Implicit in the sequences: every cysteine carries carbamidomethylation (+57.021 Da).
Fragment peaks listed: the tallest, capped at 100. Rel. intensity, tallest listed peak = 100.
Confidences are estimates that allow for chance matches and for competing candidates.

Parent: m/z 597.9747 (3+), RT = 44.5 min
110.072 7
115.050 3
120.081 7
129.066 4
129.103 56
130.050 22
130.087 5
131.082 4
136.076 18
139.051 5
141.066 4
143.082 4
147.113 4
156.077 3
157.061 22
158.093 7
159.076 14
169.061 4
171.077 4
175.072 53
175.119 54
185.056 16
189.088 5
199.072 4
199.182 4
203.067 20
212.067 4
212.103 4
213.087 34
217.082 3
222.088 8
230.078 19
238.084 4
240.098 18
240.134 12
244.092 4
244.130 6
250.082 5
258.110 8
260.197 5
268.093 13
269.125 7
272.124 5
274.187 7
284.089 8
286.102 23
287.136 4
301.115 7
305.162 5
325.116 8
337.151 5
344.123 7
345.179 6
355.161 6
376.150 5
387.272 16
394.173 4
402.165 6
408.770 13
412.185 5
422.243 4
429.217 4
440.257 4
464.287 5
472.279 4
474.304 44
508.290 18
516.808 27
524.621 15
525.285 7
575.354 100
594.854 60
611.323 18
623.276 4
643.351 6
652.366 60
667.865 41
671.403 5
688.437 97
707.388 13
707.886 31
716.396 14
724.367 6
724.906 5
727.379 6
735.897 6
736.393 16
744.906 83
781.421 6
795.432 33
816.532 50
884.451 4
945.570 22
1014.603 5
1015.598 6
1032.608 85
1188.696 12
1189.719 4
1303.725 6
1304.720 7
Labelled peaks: 688.437 -> y(6) | 816.532 -> y(7) +K | 408.770 -> y(7) 2+ | 945.570 -> y(8) +E | 1032.608 -> y(9) +S | 516.808 -> y(9) 2+ | 1188.696 -> y(11) +GV | 594.854 -> y(11) 2+ | 1303.725 -> y(12) +D | 652.366 -> y(12) 2+ | 716.396 -> y(13) 2+ +Q | 744.906 -> y(14) 2+ +G | 795.432 -> y(15) 2+ +T | 203.067 -> b(2) +DS | 464.287 -> y(8)-H2O 2+ | 1014.603 -> y(9)-H2O | 508.290 -> y(9)-NH3 2+ | 707.388 -> y(13)-H2O 2+ | 707.886 -> y(13)-NH3 2+ | 735.897 -> y(14)-H2O 2+ | 736.393 -> y(14)-NH3 2+ | 185.056 -> b(2)-H2O | 286.102 -> b(3)-H2O | 175.072 -> a(2) | 131.082 -> int(TG-CO) | 141.066 -> int(TG-H2O) | 159.076 -> int(TG) | 171.077 -> int(ST-H2O) | 189.088 -> int(ST) | 199.072 -> int(SE-H2O) | 217.082 -> int(SE) | 244.092 -> int(QD) | 244.130 -> int(GVS) | 269.125 -> int(TGQ-H2O) | 272.124 -> int(DGV) | 287.136 -> int(TGQ) | 301.115 -> int(GQD) | 345.179 -> int(SEK) | 402.165 -> int(TGQD) | 1015.598 -> y(9)-H2O isotope | 1304.720 -> y(12) isotope
Possible identities:
* DSTGQDGVSEKRLTSLV	98%
Molecular formula: C73H126N22O30
Theoretical neutral mass: 1790.9010 Da
Mass error: +0.7 ppm
Explained intensity: 55%
Cleavages seen: 9 of 16
Protein: N-chimaerin (CHN1, P15882)
Position in protein: 172-188
Taxon: Homo sapiens

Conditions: The sample was obtained from Homo sapiens. The fragments were produced by HCD.